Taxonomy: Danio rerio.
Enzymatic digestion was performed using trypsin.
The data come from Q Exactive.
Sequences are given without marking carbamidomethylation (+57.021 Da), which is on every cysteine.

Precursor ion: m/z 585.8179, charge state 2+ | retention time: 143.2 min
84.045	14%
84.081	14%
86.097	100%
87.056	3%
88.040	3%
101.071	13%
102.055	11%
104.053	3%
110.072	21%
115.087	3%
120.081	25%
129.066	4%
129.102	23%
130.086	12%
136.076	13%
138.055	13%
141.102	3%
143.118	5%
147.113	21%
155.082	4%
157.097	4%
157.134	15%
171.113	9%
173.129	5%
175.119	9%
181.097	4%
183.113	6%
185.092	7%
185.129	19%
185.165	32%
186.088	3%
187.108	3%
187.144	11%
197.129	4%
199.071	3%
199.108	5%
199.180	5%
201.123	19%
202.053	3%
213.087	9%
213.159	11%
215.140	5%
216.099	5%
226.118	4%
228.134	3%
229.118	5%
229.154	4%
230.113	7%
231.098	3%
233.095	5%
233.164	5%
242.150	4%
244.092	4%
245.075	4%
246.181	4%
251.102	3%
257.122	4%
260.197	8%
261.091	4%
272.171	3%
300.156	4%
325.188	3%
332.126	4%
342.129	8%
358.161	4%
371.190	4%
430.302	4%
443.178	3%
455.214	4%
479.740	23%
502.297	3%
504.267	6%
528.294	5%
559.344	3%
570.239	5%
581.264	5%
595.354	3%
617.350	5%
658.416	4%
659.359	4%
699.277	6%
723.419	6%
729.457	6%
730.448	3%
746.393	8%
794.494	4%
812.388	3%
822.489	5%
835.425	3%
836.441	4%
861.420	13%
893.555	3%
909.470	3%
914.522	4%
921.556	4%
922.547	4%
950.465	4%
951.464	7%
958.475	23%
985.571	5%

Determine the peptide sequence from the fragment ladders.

Precursor m/z 585.8179 at 2+ works out to 1169.621 Da neutral mass.

y series from the C-terminal end, starting value H2O + H+ (19.018):
y1 147.113: +128.095 = K
y2 260.197: +113.084 = L/I
y4 504.267: +244.070 = a gap that fits D + E, or M(+15.99) + P (order open)
y5 617.350: +113.083 = L/I
y6 746.393: +129.043 = E
y7 861.420: +115.027 = D
y8 958.475: +97.055 = P
How far from the last y ion to MH+? 212.15 = a gap that fits L/I + V (order open)

These steps get as far as <212.15>PDEL<244.070>LK, leaving the gaps open. Mass does not tell L from I, so L stands for either.

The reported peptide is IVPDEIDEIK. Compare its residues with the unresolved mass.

- IV: calculated 212.152, observed 212.15
- DE: calculated 244.070, observed 244.070
Its calculated mass is 1169.618 Da, and the precursor gives 1169.621.

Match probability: 99%
Ions assigned: imm. E-H2O = 84.045, imm. K-NH3 = 84.081, imm. L/I = 86.097, imm. D = 88.040, imm. E = 102.055, y1-H2O = 129.102, y1-NH3 = 130.086, y1 = 147.113, a2 = 185.165, b2 = 213.159, y2 = 260.197, internal PDE = 342.129, internal DEI = 358.161, internal PDEI = 455.214, y8++ = 479.740, y4 = 504.267, internal PDEID = 570.239, y5 = 617.350, y6 = 746.393, y7 = 861.420, y8 = 958.475
Likely also present: IAAGQAVEAIVK/2 at m/z 585.35, with b2 = 185.129, y2 = 246.181, y4 = 430.302, y5 = 559.344, y6 = 658.416, y10 = 985.571